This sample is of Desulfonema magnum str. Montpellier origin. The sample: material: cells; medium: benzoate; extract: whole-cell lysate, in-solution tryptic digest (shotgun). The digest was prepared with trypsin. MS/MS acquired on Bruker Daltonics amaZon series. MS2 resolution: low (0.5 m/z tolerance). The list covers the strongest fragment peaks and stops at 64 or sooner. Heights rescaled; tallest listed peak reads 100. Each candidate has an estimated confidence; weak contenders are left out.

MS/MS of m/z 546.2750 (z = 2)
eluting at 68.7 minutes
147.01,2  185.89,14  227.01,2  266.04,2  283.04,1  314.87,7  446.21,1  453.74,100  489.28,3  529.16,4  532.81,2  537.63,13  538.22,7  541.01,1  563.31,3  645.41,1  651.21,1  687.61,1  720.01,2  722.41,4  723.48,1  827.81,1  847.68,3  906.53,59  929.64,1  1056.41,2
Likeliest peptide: NAPSPFEAMK
Confidence: 99%
Mods: none
Elemental formula: C48H74N12O15S
Calculated monoisotopic mass: 1090.5117 Da
Precursor mass error: +21.7 ppm
Backbone bonds with an ion: 4 of 9
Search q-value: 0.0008
Taxon: Desulfonema magnum
Precursor neutral mass: 1090.535 Da
Order not shown by the fragments: P3-S4, P5-M9
Fragment matches:
147.01 → y1
185.89 → b2
266.04 → b3-NH3
453.74 → y8 2+
489.28 → y9 2+
722.41 → y6
723.48 → y6 M+1
906.53 → y8